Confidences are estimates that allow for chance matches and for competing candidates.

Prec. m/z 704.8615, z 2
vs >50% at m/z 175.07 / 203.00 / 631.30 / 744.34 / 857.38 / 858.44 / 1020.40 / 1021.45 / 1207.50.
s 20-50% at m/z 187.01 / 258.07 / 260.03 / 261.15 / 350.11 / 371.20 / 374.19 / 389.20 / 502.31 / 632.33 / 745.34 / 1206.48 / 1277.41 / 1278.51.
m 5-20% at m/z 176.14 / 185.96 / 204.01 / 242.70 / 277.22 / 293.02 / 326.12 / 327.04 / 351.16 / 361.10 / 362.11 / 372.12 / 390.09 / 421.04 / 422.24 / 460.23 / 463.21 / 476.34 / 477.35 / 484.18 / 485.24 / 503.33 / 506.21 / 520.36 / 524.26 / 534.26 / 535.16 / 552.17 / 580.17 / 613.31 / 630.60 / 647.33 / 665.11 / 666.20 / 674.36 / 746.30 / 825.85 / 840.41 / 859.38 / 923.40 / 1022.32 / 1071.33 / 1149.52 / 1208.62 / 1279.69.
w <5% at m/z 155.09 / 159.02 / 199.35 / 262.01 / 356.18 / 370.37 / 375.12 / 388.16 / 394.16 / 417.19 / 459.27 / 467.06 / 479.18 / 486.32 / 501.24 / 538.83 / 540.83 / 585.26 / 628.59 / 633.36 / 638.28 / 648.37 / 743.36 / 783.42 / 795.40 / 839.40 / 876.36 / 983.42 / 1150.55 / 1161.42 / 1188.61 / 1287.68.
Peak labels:
y(3)+ +GGK	261.15
y(4)+ +L	374.19
y(5)+ +Q	502.31
y(6)+ +E	631.30
y(7)+ +I	744.34
y(8)+ +I	857.38
y(9)+ +Y	1020.40
y(10)+ +E	1149.52
y(11)+ +G	1206.48
y(12)+ +A	1277.41
b(2)+ +MA	203.00
b(3)+ +G	260.03
b(4)+ +E	389.20
b(5)+ +Y	552.17
b(6)+ +I	665.11
y(2)-NH3+	187.01
y(4)-H2O+	356.18
y(5)-H2O+	484.18
y(5)-NH3+	485.24
y(6)-H2O+	613.31
y(8)-H2O+	839.40
y(8)-NH3+	840.41
b(4)-H2O+	371.20
b(5)-H2O+	534.26
b(6)-H2O+	647.33
a(2)+	175.07
a(4)+	361.10
a(5)+	524.26
b(4)-H2O+ isotope	372.12
y(4)+ isotope	375.12
y(5)-NH3+ isotope	486.32
y(5)+ isotope	503.33
b(5)-H2O+ isotope	535.16
y(6)+ isotope	632.33
b(6)-H2O+ isotope	648.37
y(7)+ isotope	745.34
y(9)+ isotope	1021.45
y(10)+ isotope	1150.55
Leading candidate: MAGEYIIEQLGGK (prob. 99%)
PTMs: none
Mass error: +1.2 ppm
Explained intensity: 64%
Bond coverage: 10 of 12
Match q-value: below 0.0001
Neutral mass: 1407.708 Da

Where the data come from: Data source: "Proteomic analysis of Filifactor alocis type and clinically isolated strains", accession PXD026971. The origin of the sample is Filifactor alocis. Plate-grown cells (FAA, anaerobic, 3 days) suspended in PBS, digested with PreOmics iST kit; nano-LC C18 (EASY-Spray) 110 min gradient, Orbitrap Fusion DDA, HCD ion trap MS/MS; pooled reference sample for Progenesis label-free quantification. Recorded for this sample: material: cells; medium: fastidious anaerobe agar; time: 3 days; extract: tryptic digest (PreOmics iST). Proteins were cut into peptides with trypsin. Instrument used: Orbitrap Fusion. Fragmentation used: HCD. Fragment masses are of low resolution, good to about 0.5 m/z.